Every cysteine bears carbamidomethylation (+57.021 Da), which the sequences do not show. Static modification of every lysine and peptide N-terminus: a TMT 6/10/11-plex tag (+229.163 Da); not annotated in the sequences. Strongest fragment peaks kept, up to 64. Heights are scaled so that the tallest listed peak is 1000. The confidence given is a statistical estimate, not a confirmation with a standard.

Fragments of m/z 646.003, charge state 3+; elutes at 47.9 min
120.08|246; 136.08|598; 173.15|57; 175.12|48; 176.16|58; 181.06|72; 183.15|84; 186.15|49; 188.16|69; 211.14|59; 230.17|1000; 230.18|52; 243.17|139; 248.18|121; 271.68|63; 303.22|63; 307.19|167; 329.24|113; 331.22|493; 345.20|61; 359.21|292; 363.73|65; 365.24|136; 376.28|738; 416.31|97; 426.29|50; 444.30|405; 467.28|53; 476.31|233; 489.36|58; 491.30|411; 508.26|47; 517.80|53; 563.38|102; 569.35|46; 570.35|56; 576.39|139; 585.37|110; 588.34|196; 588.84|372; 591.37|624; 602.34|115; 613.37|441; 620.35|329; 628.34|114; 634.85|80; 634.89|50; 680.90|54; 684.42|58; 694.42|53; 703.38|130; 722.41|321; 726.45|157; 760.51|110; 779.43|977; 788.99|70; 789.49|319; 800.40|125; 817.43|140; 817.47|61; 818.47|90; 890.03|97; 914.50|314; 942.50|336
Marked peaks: 376.28 is y1+; 491.30 is y2+; 620.35 is y3+; 331.22 is b1+; 444.30 is b2+; 591.37 is b3+; 722.41 is b4+; 779.43 is b5+; 942.50 is b6+; 602.34 is y3-H2O+; 703.38 is y4-CH4SO+; 817.43 is y5-CH4SO+; 426.29 is b2-H2O+; 303.22 is a1+; 416.31 is a2+; 563.38 is a3+; 694.42 is a4+; 914.50 is a6+; 120.08 is immonium F; 136.08 is immonium Y; 230.17 is intact tag
Match: TIFMGYLNM[Oxidation]EDK
Est. probability: 0.99
Formula: C81[13C]8H140N16[15N]2O25S2 | Matched intensity: 61% | Backbone bonds with an ion: 9 of 11 | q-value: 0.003 | Protein: Long-chain-fatty-acid--CoA ligase ACSBG1 (Acsbg1, Q924N5) | Residues: 521-532 | Organism: Rattus norvegicus | Observed mass: 1934.987 Da | Residues whose order the peaks leave open: L7-M9

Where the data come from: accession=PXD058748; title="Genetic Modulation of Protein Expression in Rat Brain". The analysed material came from Rattus norvegicus. Recorded for this sample: material: whole brain. The proteins underwent trypsin digestion. Which instrument and fragmentation? Orbitrap Fusion and HCD.